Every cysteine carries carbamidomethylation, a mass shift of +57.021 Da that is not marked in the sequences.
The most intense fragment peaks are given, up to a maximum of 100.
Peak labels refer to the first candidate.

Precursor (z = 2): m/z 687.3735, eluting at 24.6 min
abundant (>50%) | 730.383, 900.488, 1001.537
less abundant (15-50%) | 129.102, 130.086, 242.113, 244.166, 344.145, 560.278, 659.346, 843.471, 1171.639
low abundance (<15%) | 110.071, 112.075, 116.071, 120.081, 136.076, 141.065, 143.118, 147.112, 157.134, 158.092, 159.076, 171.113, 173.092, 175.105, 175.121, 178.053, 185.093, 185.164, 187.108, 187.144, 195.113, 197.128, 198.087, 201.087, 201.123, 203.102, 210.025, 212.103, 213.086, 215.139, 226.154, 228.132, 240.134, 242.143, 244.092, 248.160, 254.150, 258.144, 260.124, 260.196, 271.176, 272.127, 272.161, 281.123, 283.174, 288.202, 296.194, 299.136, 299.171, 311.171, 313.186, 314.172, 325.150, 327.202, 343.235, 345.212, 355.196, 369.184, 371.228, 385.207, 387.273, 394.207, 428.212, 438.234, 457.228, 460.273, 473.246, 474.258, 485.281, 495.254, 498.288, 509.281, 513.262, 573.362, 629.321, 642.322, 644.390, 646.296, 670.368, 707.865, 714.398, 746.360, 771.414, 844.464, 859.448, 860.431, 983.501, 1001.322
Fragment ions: y1+ 175.121 | y4+ 473.246 | y5+ 560.278 | y6+ 659.346 | y7+ 730.383 | y8+ 843.471 | y9+ 900.488 | y10+ 1001.537 | y12+ 1171.639 | b2+ 203.102 | b3+ 260.124 | b5+ 474.258 | y1-NH3+ 158.092 | y3-NH3+ 369.184 | y6-NH3+ 642.322 | b2-H2O+ 185.093 | b3-H2O+ 242.113 | b4-H2O+ 355.196 | b6-H2O+ 513.262 | a2+ 175.105 | internal TG-H2O 141.065 | internal GL-CO 143.118 | internal TG 159.076 | internal GL 171.113 | internal VS 187.108 | internal LT-CO 187.144 | internal LT-H2O 197.128 | internal NP 212.103 | internal LT 215.139 | internal AVS-H2O 240.134 | internal TGL-H2O 254.150 | internal AVS 258.144 | internal TGL 272.161 | internal SNP-H2O 281.123 | internal SNP 299.136 | internal LAVS 371.228
Interpretation: TTGLTGLAVSSNPR - almost certain
Mods: none
Calculated mass: 1372.7310 Da
Mass error: +1.0 ppm
Intensity explained: 60%
Cleavages seen: 10 of 13
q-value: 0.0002
Protein match: NADH dehydrogenase [ubiquinone] 1 alpha subcomplex subunit 5 (LOC413014, A0A7M7R6E2)
Position in protein: 8-21
Precursor neutral mass: 1372.732 Da
Order not fixed by the main ion series: S11-P13

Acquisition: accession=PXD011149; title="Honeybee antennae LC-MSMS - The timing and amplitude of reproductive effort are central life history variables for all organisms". The sample was obtained from Apis mellifera. Enzymatic digestion was performed using trypsin. MS instrument: Q Exactive.